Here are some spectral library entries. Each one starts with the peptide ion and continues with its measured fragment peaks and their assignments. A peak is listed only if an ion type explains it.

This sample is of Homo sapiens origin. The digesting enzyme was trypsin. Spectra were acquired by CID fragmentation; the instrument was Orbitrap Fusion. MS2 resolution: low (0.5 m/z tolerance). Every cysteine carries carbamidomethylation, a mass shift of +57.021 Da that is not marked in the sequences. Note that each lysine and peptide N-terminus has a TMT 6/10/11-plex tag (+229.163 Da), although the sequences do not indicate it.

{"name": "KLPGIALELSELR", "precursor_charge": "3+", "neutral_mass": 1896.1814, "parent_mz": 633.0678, "mz": [288.3, 294.4, 350.8, 427.9, 484.4, 504.3, 520.0, 541.9, 576.6, 587.4, 588.5, 599.4, 617.4, 618.4, 641.1, 697.6, 700.4, 741.0, 746.6, 805.6, 859.5, 862.5, 967.6], "intensity": [61.0, 28.4, 35.1, 38.9, 61.0, 10.0, 97.8, 7.5, 76.1, 18.6, 6.8, 8.2, 34.6, 11.5, 100.0, 72.5, 20.9, 41.0, 28.5, 75.3, 25.0, 13.3, 7.2], "annotation": ["y2+", "b1++", "b2++", "b4++", "b5++", "y4+", "b6++", "y10-H2O++", "b7++", "b1+", "b1+ 13C", "y11++ or y5-H2O+", "y5+", "y5+ 13C", "b8++", "b9++", "b2+", "b10++", "y6+", "b11++", "y7+", "b12++", "b5+"]}
Certainty: 0.99

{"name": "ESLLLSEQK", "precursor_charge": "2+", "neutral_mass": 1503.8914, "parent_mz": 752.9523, "mz": [331.3, 359.2, 376.3, 446.2, 487.3, 504.4, 531.2, 559.3, 633.4, 672.4, 673.5, 720.4, 721.4, 744.4, 785.4, 833.5, 872.5, 946.6], "intensity": [8.2, 9.7, 12.7, 10.3, 6.2, 13.9, 5.4, 22.9, 10.6, 34.4, 7.1, 38.8, 15.9, 100.0, 22.5, 30.4, 13.4, 24.6], "annotation": ["a1+", "b1+", "y1+", "b2+", "y2-NH3+", "y2+", "a3+", "b3+", "y3+", "b4+", "b4+ 13C", "y4+", "y4+ 13C", "parent-H2O++", "b5+", "y5+", "b6+", "y6+"]}
Certainty: 0.99

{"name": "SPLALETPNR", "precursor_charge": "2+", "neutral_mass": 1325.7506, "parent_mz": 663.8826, "mz": [289.2, 317.2, 369.3, 470.3, 487.2, 488.1, 505.7, 527.3, 598.3, 616.1, 655.3, 711.4, 729.2, 800.3, 840.6, 941.5, 993.4, 1010.5], "intensity": [13.9, 30.1, 9.9, 5.7, 73.2, 13.3, 4.8, 11.9, 24.2, 13.2, 86.1, 17.9, 13.2, 13.0, 100.0, 33.6, 5.2, 94.5], "annotation": ["y2+ or a1+", "b1+", "y3-NH3+", "y4-NH3+", "y4+", "y4+ 13C", "y9++", "b3+", "b4+", "y5+", "parent-H2O++", "b5+", "y6+", "y7+", "b6+", "b7+", "y9-NH3+", "y9+"]}
Certainty: 0.99

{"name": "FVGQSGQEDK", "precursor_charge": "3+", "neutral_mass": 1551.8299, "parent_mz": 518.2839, "mz": [374.7, 376.3, 403.4, 446.6, 458.2, 467.4, 476.3, 491.3, 512.2, 532.1, 620.3, 621.3, 661.4, 748.3, 805.3], "intensity": [36.8, 66.1, 32.5, 21.4, 35.4, 55.6, 19.7, 100.0, 44.1, 99.8, 72.9, 11.7, 56.5, 35.1, 26.3], "annotation": ["b5++ or y4++", "y1+", "y5++ or b6++", "y6++", "b2-H2O+ or b7-H2O++", "b7++", "b2+", "y2+", "parent-H2O+++", "b8++", "y3+", "y3+ 13C", "b4+", "y4+ or b5+", "y5+ or b6+"]}
Certainty: 0.99

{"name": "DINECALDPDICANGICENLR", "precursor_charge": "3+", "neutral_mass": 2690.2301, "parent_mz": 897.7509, "mz": [691.2, 692.4, 701.3, 743.1, 766.3, 803.9, 823.9, 861.2, 932.1, 944.4, 975.1, 1000.9, 1045.2, 1160.2, 1161.3, 1206.2, 1207.2, 1259.0], "intensity": [62.9, 13.1, 12.8, 15.8, 79.6, 9.8, 46.7, 54.9, 24.9, 36.7, 20.5, 22.4, 52.5, 100.0, 30.9, 30.5, 10.0, 28.2], "annotation": ["y5+", "y5+ 13C", "b4+", "b11++", "y13++", "y6+", "y14++", "y7+", "b6+", "b15++", "y8+", "b16++", "b7+", "b8+", "b8+ 13C", "y10+", "y10+ 13C", "b20++"]}
Certainty: 0.99